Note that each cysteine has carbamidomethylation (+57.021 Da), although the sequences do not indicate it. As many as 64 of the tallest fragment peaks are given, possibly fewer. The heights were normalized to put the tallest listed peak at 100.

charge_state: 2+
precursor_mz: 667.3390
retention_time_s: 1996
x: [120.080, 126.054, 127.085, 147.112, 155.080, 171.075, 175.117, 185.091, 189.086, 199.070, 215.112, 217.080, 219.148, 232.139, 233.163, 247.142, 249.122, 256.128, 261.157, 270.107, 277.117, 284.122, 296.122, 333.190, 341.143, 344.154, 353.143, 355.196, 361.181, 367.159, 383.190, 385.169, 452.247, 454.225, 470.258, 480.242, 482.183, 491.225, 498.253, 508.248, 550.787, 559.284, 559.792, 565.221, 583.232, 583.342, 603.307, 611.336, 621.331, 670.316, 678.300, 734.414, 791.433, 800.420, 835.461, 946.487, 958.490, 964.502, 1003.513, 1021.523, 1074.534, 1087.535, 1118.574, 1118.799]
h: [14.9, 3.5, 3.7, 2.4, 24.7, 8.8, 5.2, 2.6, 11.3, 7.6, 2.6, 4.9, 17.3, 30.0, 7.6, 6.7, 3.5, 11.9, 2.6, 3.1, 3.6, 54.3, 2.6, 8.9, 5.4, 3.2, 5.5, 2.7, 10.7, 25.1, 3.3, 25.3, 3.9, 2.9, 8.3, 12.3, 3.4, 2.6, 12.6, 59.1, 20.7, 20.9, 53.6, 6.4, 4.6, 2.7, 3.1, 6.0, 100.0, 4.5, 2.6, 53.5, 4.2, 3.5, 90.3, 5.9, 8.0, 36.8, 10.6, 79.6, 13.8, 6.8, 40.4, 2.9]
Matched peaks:
y1	147.112
y2	333.190
y4	559.284
y6	800.420
y8	958.490
y9	1087.535
b2	247.142
y5-NH3	670.316
a2	219.148
immonium F	120.080
Peptide: VFEGTIQPEWK (probable)
Modifications: none
Monoisotopic mass: 1332.6714 Da
Mass error: -6.0 ppm
Explained intensity: 9%
Protein: Hydroxymethylglutaryl-CoA synthase (Fjoh_0678, A5FM54)
Organism: Flavobacterium johnsoniae
Measured neutral mass: 1332.663 Da
Residues whose order the peaks leave open: V1-F2, G4-T5, I6-Q7, P8-E9
Likely co-fragmented peptide: ESPGETIIFEGR/2 at m/z 667.83, with y1 175.117, b2 217.080, y2 232.139, y3 361.181, y4 508.248, y5 621.331, y6 734.414, y7 835.461, y8 964.502, y9 1021.523, y10 1118.574

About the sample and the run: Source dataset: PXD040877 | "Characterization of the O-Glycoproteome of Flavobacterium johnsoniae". The sample comes from Flavobacterium johnsoniae UW101. Sample details: strain: UW101; material: soluble fraction; extract: SDS-PAGE gel bands, trypsin digest. Enzymatic digestion was performed using trypsin. Analysis was carried out on Orbitrap Fusion Lumos.